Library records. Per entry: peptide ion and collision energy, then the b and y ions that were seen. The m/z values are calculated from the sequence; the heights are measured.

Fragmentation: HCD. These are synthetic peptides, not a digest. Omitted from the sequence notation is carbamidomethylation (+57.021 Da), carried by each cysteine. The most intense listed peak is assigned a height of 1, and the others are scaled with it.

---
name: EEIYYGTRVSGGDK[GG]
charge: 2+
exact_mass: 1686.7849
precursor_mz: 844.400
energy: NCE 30
peakList:
- {MZ: 990.496, RelativeIntensity: 1.000, ion: "y9"}
- {MZ: 259.092, RelativeIntensity: 0.970, ion: "b2"}
- {MZ: 1153.560, RelativeIntensity: 0.800, ion: "y10"}
- {MZ: 1316.623, RelativeIntensity: 0.550, ion: "y11"}
- {MZ: 372.177, RelativeIntensity: 0.400, ion: "b3"}
- {MZ: 261.156, RelativeIntensity: 0.300, ion: "y1"}
- {MZ: 933.475, RelativeIntensity: 0.180, ion: "y8"}
- {MZ: 577.258, RelativeIntensity: 0.170, ion: "y5"}
- {MZ: 490.226, RelativeIntensity: 0.160, ion: "y4"}
- {MZ: 376.183, RelativeIntensity: 0.130, ion: "y2"}
- {MZ: 535.240, RelativeIntensity: 0.110, ion: "b4"}
- {MZ: 658.815, RelativeIntensity: 0.110, ion: "y11++"}
- {MZ: 1427.644, RelativeIntensity: 0.100, ion: "b13"}
- {MZ: 433.204, RelativeIntensity: 0.090, ion: "y3"}
- {MZ: 1198.574, RelativeIntensity: 0.080, ion: "b10"}
- {MZ: 676.326, RelativeIntensity: 0.070, ion: "y6"}
- {MZ: 715.357, RelativeIntensity: 0.070, ion: "y12++"}
- {MZ: 832.427, RelativeIntensity: 0.070, ion: "y7"}
- {MZ: 1012.473, RelativeIntensity: 0.070, ion: "b8"}
- {MZ: 1111.542, RelativeIntensity: 0.070, ion: "b9"}
- {MZ: 1429.707, RelativeIntensity: 0.070, ion: "y12"}
- {MZ: 1255.595, RelativeIntensity: 0.040, ion: "b11"}

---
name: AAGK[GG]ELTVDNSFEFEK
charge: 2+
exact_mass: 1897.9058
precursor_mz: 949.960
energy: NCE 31
peakList:
- {MZ: 1215.553, RelativeIntensity: 1.000, ion: "y10"}
- {MZ: 1015.437, RelativeIntensity: 0.750, ion: "y8"}
- {MZ: 1114.505, RelativeIntensity: 0.640, ion: "y9"}
- {MZ: 1328.637, RelativeIntensity: 0.640, ion: "y11"}
- {MZ: 1457.679, RelativeIntensity: 0.550, ion: "y12"}
- {MZ: 900.410, RelativeIntensity: 0.390, ion: "y7"}
- {MZ: 442.241, RelativeIntensity: 0.380, ion: "b4"}
- {MZ: 423.224, RelativeIntensity: 0.350, ion: "y3"}
- {MZ: 571.283, RelativeIntensity: 0.340, ion: "b5"}
- {MZ: 684.367, RelativeIntensity: 0.340, ion: "b6"}
- {MZ: 552.266, RelativeIntensity: 0.230, ion: "y4"}
- {MZ: 699.335, RelativeIntensity: 0.190, ion: "y5"}
- {MZ: 786.367, RelativeIntensity: 0.190, ion: "y6"}
- {MZ: 850.412, RelativeIntensity: 0.180, ion: "y13++"}
- {MZ: 147.113, RelativeIntensity: 0.160, ion: "y1"}
- {MZ: 276.155, RelativeIntensity: 0.160, ion: "y2"}
- {MZ: 785.415, RelativeIntensity: 0.140, ion: "b7"}
- {MZ: 878.923, RelativeIntensity: 0.140, ion: "y14++"}
- {MZ: 884.484, RelativeIntensity: 0.140, ion: "b8"}
- {MZ: 914.442, RelativeIntensity: 0.070, ion: "y15++"}
- {MZ: 143.081, RelativeIntensity: 0.050, ion: "b2"}
- {MZ: 999.511, RelativeIntensity: 0.050, ion: "b9"}
- {MZ: 1113.553, RelativeIntensity: 0.030, ion: "b10"}
- {MZ: 1476.697, RelativeIntensity: 0.030, ion: "b13"}
- {MZ: 600.796, RelativeIntensity: 0.020, ion: "b11++"}
- {MZ: 1200.585, RelativeIntensity: 0.020, ion: "b11"}

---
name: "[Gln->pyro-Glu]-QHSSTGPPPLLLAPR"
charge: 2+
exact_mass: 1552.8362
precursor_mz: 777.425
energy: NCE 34
peakList:
- {MZ: 973.619, RelativeIntensity: 1.000, ion: "y9"}
- {MZ: 1030.641, RelativeIntensity: 0.990, ion: "y10"}
- {MZ: 249.098, RelativeIntensity: 0.950, ion: "b2"}
- {MZ: 336.130, RelativeIntensity: 0.840, ion: "b3"}
- {MZ: 876.567, RelativeIntensity: 0.500, ion: "y8"}
- {MZ: 1131.688, RelativeIntensity: 0.340, ion: "y11"}
- {MZ: 272.172, RelativeIntensity: 0.260, ion: "y2"}
- {MZ: 343.209, RelativeIntensity: 0.260, ion: "y3"}
- {MZ: 779.514, RelativeIntensity: 0.230, ion: "y7"}
- {MZ: 423.162, RelativeIntensity: 0.200, ion: "b4"}
- {MZ: 1218.720, RelativeIntensity: 0.200, ion: "y12"}
- {MZ: 1305.753, RelativeIntensity: 0.190, ion: "y13"}
- {MZ: 456.293, RelativeIntensity: 0.180, ion: "y4"}
- {MZ: 438.787, RelativeIntensity: 0.130, ion: "y8++"}
- {MZ: 487.313, RelativeIntensity: 0.120, ion: "y9++"}
- {MZ: 581.231, RelativeIntensity: 0.120, ion: "b6"}
- {MZ: 569.377, RelativeIntensity: 0.110, ion: "y5"}
- {MZ: 175.119, RelativeIntensity: 0.080, ion: "y1"}
- {MZ: 524.210, RelativeIntensity: 0.070, ion: "b5"}
- {MZ: 985.474, RelativeIntensity: 0.040, ion: "b10"}
- {MZ: 678.284, RelativeIntensity: 0.030, ion: "b7"}
- {MZ: 682.461, RelativeIntensity: 0.030, ion: "y6"}
- {MZ: 1098.558, RelativeIntensity: 0.030, ion: "b11"}
- {MZ: 775.337, RelativeIntensity: 0.020, ion: "b8"}
- {MZ: 1211.642, RelativeIntensity: 0.020, ion: "b12"}
- {MZ: 390.261, RelativeIntensity: 0.010, ion: "y7++"}

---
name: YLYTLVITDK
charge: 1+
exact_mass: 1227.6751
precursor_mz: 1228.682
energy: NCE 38
peakList:
- {MZ: 277.155, RelativeIntensity: 1.000, ion: "b2"}
- {MZ: 363.187, RelativeIntensity: 0.350, ion: "y3"}
- {MZ: 541.266, RelativeIntensity: 0.270, ion: "b4"}
- {MZ: 262.140, RelativeIntensity: 0.240, ion: "y2"}
- {MZ: 476.271, RelativeIntensity: 0.200, ion: "y4"}
- {MZ: 440.218, RelativeIntensity: 0.180, ion: "b3"}
- {MZ: 147.113, RelativeIntensity: 0.130, ion: "y1"}
- {MZ: 575.340, RelativeIntensity: 0.090, ion: "y5"}
- {MZ: 654.350, RelativeIntensity: 0.090, ion: "b5"}

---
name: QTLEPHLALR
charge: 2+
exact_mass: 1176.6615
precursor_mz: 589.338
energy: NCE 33
peakList:
- {MZ: 706.436, RelativeIntensity: 1.000, ion: "y6"}
- {MZ: 353.722, RelativeIntensity: 0.370, ion: "y6++"}
- {MZ: 835.478, RelativeIntensity: 0.190, ion: "y7"}
- {MZ: 948.562, RelativeIntensity: 0.190, ion: "y8"}
- {MZ: 175.119, RelativeIntensity: 0.160, ion: "y1"}
- {MZ: 472.324, RelativeIntensity: 0.130, ion: "y4"}
- {MZ: 359.240, RelativeIntensity: 0.120, ion: "y3"}
- {MZ: 230.114, RelativeIntensity: 0.110, ion: "b2"}
- {MZ: 305.195, RelativeIntensity: 0.090, ion: "y5++"}
- {MZ: 609.383, RelativeIntensity: 0.090, ion: "y5"}
- {MZ: 288.203, RelativeIntensity: 0.050, ion: "y2"}
- {MZ: 343.198, RelativeIntensity: 0.040, ion: "b3"}
- {MZ: 1049.610, RelativeIntensity: 0.040, ion: "y9"}
- {MZ: 472.240, RelativeIntensity: 0.020, ion: "b4"}
- {MZ: 474.785, RelativeIntensity: 0.020, ion: "y8++"}
- {MZ: 525.309, RelativeIntensity: 0.020, ion: "y9++"}
- {MZ: 819.436, RelativeIntensity: 0.010, ion: "b7"}

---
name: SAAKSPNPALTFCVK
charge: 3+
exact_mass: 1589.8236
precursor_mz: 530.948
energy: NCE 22
peakList:
- {MZ: 767.412, RelativeIntensity: 1.000, ion: "y6"}
- {MZ: 656.336, RelativeIntensity: 0.870, ion: "b7"}
- {MZ: 468.255, RelativeIntensity: 0.600, ion: "y8++"}
- {MZ: 377.198, RelativeIntensity: 0.590, ion: "b8++"}
- {MZ: 654.328, RelativeIntensity: 0.590, ion: "y5"}
- {MZ: 412.717, RelativeIntensity: 0.500, ion: "b9++"}
- {MZ: 716.884, RelativeIntensity: 0.410, ion: "y13++"}
- {MZ: 525.276, RelativeIntensity: 0.380, ion: "y9++"}
- {MZ: 469.259, RelativeIntensity: 0.180, ion: "b10++"}
- {MZ: 159.076, RelativeIntensity: 0.170, ion: "b2"}
- {MZ: 553.280, RelativeIntensity: 0.170, ion: "y4"}
- {MZ: 824.426, RelativeIntensity: 0.140, ion: "b9"}
- {MZ: 328.672, RelativeIntensity: 0.130, ion: "b7++"}
- {MZ: 935.502, RelativeIntensity: 0.130, ion: "y8"}
- {MZ: 838.449, RelativeIntensity: 0.090, ion: "y7"}
- {MZ: 384.210, RelativeIntensity: 0.060, ion: "y6++"}
- {MZ: 406.212, RelativeIntensity: 0.040, ion: "y3"}
- {MZ: 445.241, RelativeIntensity: 0.040, ion: "b5"}
- {MZ: 519.783, RelativeIntensity: 0.040, ion: "b11++"}
- {MZ: 230.114, RelativeIntensity: 0.030, ion: "b3"}
- {MZ: 681.366, RelativeIntensity: 0.030, ion: "y12++"}
- {MZ: 358.208, RelativeIntensity: 0.020, ion: "b4"}
- {MZ: 937.510, RelativeIntensity: 0.020, ion: "b10"}

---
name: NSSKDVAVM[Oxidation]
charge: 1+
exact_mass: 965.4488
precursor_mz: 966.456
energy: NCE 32
peakList:
- {MZ: 532.236, RelativeIntensity: 1.000, ion: "b5"}
- {MZ: 631.305, RelativeIntensity: 0.820, ion: "b6"}
- {MZ: 702.342, RelativeIntensity: 0.700, ion: "b7"}
- {MZ: 801.410, RelativeIntensity: 0.500, ion: "b8"}
- {MZ: 202.082, RelativeIntensity: 0.230, ion: "b2"}
- {MZ: 417.209, RelativeIntensity: 0.120, ion: "b4"}
- {MZ: 265.122, RelativeIntensity: 0.090, ion: "y2"}
- {MZ: 678.349, RelativeIntensity: 0.090, ion: "y6"}
- {MZ: 166.053, RelativeIntensity: 0.080, ion: "y1"}
- {MZ: 765.381, RelativeIntensity: 0.060, ion: "y7"}
- {MZ: 289.114, RelativeIntensity: 0.050, ion: "b3"}
- {MZ: 852.413, RelativeIntensity: 0.050, ion: "y8"}

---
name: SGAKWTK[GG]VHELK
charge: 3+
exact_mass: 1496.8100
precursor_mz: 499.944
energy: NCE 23
peakList:
- {MZ: 619.817, RelativeIntensity: 1.000, ion: "b10++"}
- {MZ: 260.197, RelativeIntensity: 0.430, ion: "y2"}
- {MZ: 676.359, RelativeIntensity: 0.430, ion: "b11++"}
- {MZ: 526.298, RelativeIntensity: 0.240, ion: "y4"}
- {MZ: 677.385, RelativeIntensity: 0.230, ion: "y10++"}
- {MZ: 555.296, RelativeIntensity: 0.190, ion: "b9++"}
- {MZ: 577.819, RelativeIntensity: 0.190, ion: "y8++"}
- {MZ: 625.367, RelativeIntensity: 0.170, ion: "y5"}
- {MZ: 705.896, RelativeIntensity: 0.150, ion: "y11++"}
- {MZ: 641.867, RelativeIntensity: 0.140, ion: "y9++"}
- {MZ: 147.113, RelativeIntensity: 0.130, ion: "y1"}
- {MZ: 486.767, RelativeIntensity: 0.130, ion: "b8++"}
- {MZ: 437.233, RelativeIntensity: 0.100, ion: "b7++"}
- {MZ: 389.239, RelativeIntensity: 0.080, ion: "y3"}
- {MZ: 145.061, RelativeIntensity: 0.070, ion: "b2"}
- {MZ: 484.780, RelativeIntensity: 0.070, ion: "y7++"}
- {MZ: 631.320, RelativeIntensity: 0.060, ion: "b6"}
- {MZ: 530.272, RelativeIntensity: 0.050, ion: "b5"}
- {MZ: 263.653, RelativeIntensity: 0.040, ion: "y4++"}
- {MZ: 313.187, RelativeIntensity: 0.040, ion: "y5++"}
- {MZ: 344.193, RelativeIntensity: 0.040, ion: "b4"}
- {MZ: 434.256, RelativeIntensity: 0.040, ion: "y6++"}
- {MZ: 873.458, RelativeIntensity: 0.040, ion: "b7"}
- {MZ: 216.098, RelativeIntensity: 0.030, ion: "b3"}
- {MZ: 972.526, RelativeIntensity: 0.030, ion: "b8"}

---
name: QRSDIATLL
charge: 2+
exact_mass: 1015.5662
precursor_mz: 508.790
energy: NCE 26
peakList:
- {MZ: 772.395, RelativeIntensity: 1.000, ion: "b7"}
- {MZ: 245.186, RelativeIntensity: 0.330, ion: "y2"}
- {MZ: 885.479, RelativeIntensity: 0.280, ion: "b8"}
- {MZ: 671.347, RelativeIntensity: 0.210, ion: "b6"}
- {MZ: 386.701, RelativeIntensity: 0.160, ion: "b7++"}
- {MZ: 132.102, RelativeIntensity: 0.140, ion: "y1"}
- {MZ: 600.310, RelativeIntensity: 0.070, ion: "b5"}
- {MZ: 443.243, RelativeIntensity: 0.060, ion: "b8++"}
- {MZ: 336.177, RelativeIntensity: 0.030, ion: "b6++"}
- {MZ: 487.226, RelativeIntensity: 0.030, ion: "b4"}
- {MZ: 346.234, RelativeIntensity: 0.020, ion: "y3"}

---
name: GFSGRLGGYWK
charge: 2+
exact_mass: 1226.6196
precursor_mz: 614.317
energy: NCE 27
peakList:
- {MZ: 895.442, RelativeIntensity: 1.000, ion: "b9"}
- {MZ: 147.113, RelativeIntensity: 0.890, ion: "y1"}
- {MZ: 1081.521, RelativeIntensity: 0.780, ion: "b10"}
- {MZ: 333.192, RelativeIntensity: 0.630, ion: "y2"}
- {MZ: 512.272, RelativeIntensity: 0.410, ion: "y9++"}
- {MZ: 1023.537, RelativeIntensity: 0.310, ion: "y9"}
- {MZ: 205.097, RelativeIntensity: 0.240, ion: "b2"}
- {MZ: 585.806, RelativeIntensity: 0.180, ion: "y10++"}
- {MZ: 541.264, RelativeIntensity: 0.160, ion: "b10++"}
- {MZ: 732.379, RelativeIntensity: 0.150, ion: "b8"}
- {MZ: 505.252, RelativeIntensity: 0.130, ion: "b5"}
- {MZ: 610.298, RelativeIntensity: 0.130, ion: "y5"}
- {MZ: 723.382, RelativeIntensity: 0.090, ion: "y6"}
- {MZ: 496.255, RelativeIntensity: 0.080, ion: "y3"}
- {MZ: 936.505, RelativeIntensity: 0.080, ion: "y8"}
- {MZ: 468.756, RelativeIntensity: 0.070, ion: "y8++"}
- {MZ: 618.336, RelativeIntensity: 0.070, ion: "b6"}
- {MZ: 675.357, RelativeIntensity: 0.070, ion: "b7"}
- {MZ: 292.129, RelativeIntensity: 0.060, ion: "b3"}
- {MZ: 553.277, RelativeIntensity: 0.060, ion: "y4"}
- {MZ: 448.225, RelativeIntensity: 0.030, ion: "b9++"}
- {MZ: 879.484, RelativeIntensity: 0.010, ion: "y7"}

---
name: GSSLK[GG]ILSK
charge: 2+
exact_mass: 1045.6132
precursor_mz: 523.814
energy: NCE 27
peakList:
- {MZ: 702.451, RelativeIntensity: 1.000, ion: "y5"}
- {MZ: 234.145, RelativeIntensity: 0.840, ion: "y2"}
- {MZ: 451.787, RelativeIntensity: 0.700, ion: "y7++"}
- {MZ: 460.313, RelativeIntensity: 0.500, ion: "y4"}
- {MZ: 902.567, RelativeIntensity: 0.460, ion: "y7"}
- {MZ: 815.535, RelativeIntensity: 0.410, ion: "y6"}
- {MZ: 813.483, RelativeIntensity: 0.370, ion: "b7"}
- {MZ: 347.229, RelativeIntensity: 0.340, ion: "y3"}
- {MZ: 495.303, RelativeIntensity: 0.340, ion: "y8++"}
- {MZ: 147.113, RelativeIntensity: 0.270, ion: "y1"}
- {MZ: 700.399, RelativeIntensity: 0.240, ion: "b6"}
- {MZ: 408.271, RelativeIntensity: 0.220, ion: "y6++"}
- {MZ: 587.315, RelativeIntensity: 0.210, ion: "b5"}
- {MZ: 145.061, RelativeIntensity: 0.170, ion: "b2"}
- {MZ: 900.515, RelativeIntensity: 0.130, ion: "b8"}
- {MZ: 232.093, RelativeIntensity: 0.060, ion: "b3"}
- {MZ: 345.177, RelativeIntensity: 0.060, ion: "b4"}
- {MZ: 351.729, RelativeIntensity: 0.040, ion: "y5++"}

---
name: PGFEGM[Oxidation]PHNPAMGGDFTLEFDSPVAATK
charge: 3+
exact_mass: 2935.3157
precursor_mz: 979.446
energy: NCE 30
peakList:
- {MZ: 935.483, RelativeIntensity: 1.000, ion: "y9"}
- {MZ: 1064.526, RelativeIntensity: 0.890, ion: "y10"}
- {MZ: 756.306, RelativeIntensity: 0.690, ion: "b15++"}
- {MZ: 492.206, RelativeIntensity: 0.680, ion: "b9++"}
- {MZ: 673.388, RelativeIntensity: 0.630, ion: "y7"}
- {MZ: 788.415, RelativeIntensity: 0.540, ion: "y8"}
- {MZ: 586.356, RelativeIntensity: 0.500, ion: "y6"}
- {MZ: 1177.610, RelativeIntensity: 0.490, ion: "y11"}
- {MZ: 983.404, RelativeIntensity: 0.480, ion: "b9"}
- {MZ: 390.235, RelativeIntensity: 0.400, ion: "y4"}
- {MZ: 576.251, RelativeIntensity: 0.400, ion: "b11++"}
- {MZ: 155.081, RelativeIntensity: 0.370, ion: "b2"}
- {MZ: 1278.658, RelativeIntensity: 0.300, ion: "y12"}
- {MZ: 431.193, RelativeIntensity: 0.280, ion: "b4"}
- {MZ: 319.198, RelativeIntensity: 0.260, ion: "y3"}
- {MZ: 248.160, RelativeIntensity: 0.250, ion: "y2"}
- {MZ: 635.249, RelativeIntensity: 0.240, ion: "b6"}
- {MZ: 1001.427, RelativeIntensity: 0.190, ion: "b19++"}
- {MZ: 641.771, RelativeIntensity: 0.160, ion: "b12++"}
- {MZ: 147.113, RelativeIntensity: 0.090, ion: "y1"}
- {MZ: 302.150, RelativeIntensity: 0.090, ion: "b3"}
- {MZ: 1282.534, RelativeIntensity: 0.090, ion: "b12"}
- {MZ: 540.732, RelativeIntensity: 0.080, ion: "b10++"}
- {MZ: 829.840, RelativeIntensity: 0.080, ion: "b16++"}
- {MZ: 869.361, RelativeIntensity: 0.080, ion: "b8"}
- {MZ: 1425.726, RelativeIntensity: 0.080, ion: "y13"}
- {MZ: 977.467, RelativeIntensity: 0.070, ion: "y19++"}
- {MZ: 1151.544, RelativeIntensity: 0.070, ion: "y22++"}
- {MZ: 435.184, RelativeIntensity: 0.060, ion: "b8++"}